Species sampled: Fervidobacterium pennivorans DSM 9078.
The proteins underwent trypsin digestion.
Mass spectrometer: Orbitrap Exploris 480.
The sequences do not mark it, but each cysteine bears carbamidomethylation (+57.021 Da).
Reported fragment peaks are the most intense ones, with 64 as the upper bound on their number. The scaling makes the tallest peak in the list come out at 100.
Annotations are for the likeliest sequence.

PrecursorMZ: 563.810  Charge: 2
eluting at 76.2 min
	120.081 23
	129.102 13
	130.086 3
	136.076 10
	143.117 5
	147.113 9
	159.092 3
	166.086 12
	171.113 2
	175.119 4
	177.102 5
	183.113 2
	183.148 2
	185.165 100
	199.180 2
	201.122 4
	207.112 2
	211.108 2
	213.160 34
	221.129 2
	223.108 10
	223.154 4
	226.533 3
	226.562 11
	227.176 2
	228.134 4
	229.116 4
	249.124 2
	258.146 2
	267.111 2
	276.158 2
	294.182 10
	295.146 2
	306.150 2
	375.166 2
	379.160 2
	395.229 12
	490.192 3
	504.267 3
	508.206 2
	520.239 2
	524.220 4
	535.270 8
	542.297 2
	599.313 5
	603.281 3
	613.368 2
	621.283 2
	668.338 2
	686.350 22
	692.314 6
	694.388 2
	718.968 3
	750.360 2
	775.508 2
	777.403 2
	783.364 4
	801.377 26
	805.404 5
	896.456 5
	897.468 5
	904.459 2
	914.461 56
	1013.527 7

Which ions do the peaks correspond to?
- immonium F, 120.081
- y1-H2O, 129.102
- y1-NH3, 130.086
- y1, 147.113
- a2, 185.165
- int LD-CO, 201.122
- b2, 213.160
- int FT-CO, 221.129
- int LD, 229.116
- int FT, 249.124
- y2, 294.182
- y3, 395.229
- y4, 542.297
- y5, 599.313
- y6-H2O, 668.338
- y6, 686.350
- y7-H2O, 783.364
- y7, 801.377
- y8-H2O, 896.456
- y8, 914.461
- y9, 1013.527

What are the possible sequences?
* LVLDSGFTFK (very high, 99%)

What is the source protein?
Uncharacterized protein (Ferpe_1694, H9UE09), residues 90 to 99.